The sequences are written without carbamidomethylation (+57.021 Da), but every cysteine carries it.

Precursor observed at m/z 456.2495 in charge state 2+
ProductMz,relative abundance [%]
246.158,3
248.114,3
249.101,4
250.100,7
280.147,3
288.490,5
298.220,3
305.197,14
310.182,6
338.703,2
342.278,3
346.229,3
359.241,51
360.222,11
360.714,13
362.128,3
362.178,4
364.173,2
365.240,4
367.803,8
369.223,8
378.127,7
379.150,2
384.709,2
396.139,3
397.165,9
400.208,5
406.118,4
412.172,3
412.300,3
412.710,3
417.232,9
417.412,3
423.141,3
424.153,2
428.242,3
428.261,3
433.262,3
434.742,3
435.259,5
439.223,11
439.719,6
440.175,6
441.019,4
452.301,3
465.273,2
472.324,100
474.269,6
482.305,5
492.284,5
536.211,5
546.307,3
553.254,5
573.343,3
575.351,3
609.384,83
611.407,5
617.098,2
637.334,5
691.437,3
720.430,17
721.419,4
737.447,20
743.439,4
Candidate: [Carbamyl]-MQHLIAR
Probability correct: 85%
Other candidates: anything else - 15%
Calculated mass: 910.4807 Da | Cleavages seen: 5 of 6 | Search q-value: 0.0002 | Observed mass: 910.484 Da
Peak assignments:
y4+ 472.324
y5+ 609.384
y3+ 359.241
y6+ 737.447
y5++ 305.197
y6-NH3++ 360.714
y6++ 369.223
b3+ 440.175
b4+ 553.254
a3+ 412.172
y2+ 246.158
b3-NH3+ 423.141

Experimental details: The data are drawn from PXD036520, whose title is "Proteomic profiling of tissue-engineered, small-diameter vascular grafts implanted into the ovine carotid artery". The sample originates from Ovis aries. Proteomic profiling of biodegradable small-diameter tissue-engineered vascular grafts explanted from the sheep carotid artery after long-term implantation, to find molecular signatures of graft remodelling or failure. Grafts are compared with intact contralateral carotid arteries from the same animals. Proteins were proteolysed with trypsin. The mass spectrometer was timsTOF Pro.